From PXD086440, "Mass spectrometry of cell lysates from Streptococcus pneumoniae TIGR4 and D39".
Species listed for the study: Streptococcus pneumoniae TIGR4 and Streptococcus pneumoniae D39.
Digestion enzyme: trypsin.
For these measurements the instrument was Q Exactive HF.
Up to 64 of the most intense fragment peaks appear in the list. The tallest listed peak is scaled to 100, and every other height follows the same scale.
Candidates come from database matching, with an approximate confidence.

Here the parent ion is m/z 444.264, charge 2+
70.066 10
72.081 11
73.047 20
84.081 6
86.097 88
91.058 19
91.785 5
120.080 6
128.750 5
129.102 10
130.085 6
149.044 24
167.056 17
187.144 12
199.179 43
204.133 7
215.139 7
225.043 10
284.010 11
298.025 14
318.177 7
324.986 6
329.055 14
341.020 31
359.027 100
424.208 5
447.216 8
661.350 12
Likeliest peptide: IITLENGK
Estimated confidence: 0.99
Alternatives: none
Calculated mass: 886.5124 Da
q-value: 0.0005
Protein: endopeptidase La (SPD_1765, A0A0H2ZNY4)
Residues: 196-203
Observed mass: 886.513 Da
Identified fragments:
- imm. L/I, 86.10
- a2, 199.18
- y6, 661.35
- y1-18, 129.10
- y4, 447.22
- y3, 318.18
- y2, 204.13
- y1-17, 130.09
- imm. K-17, 84.08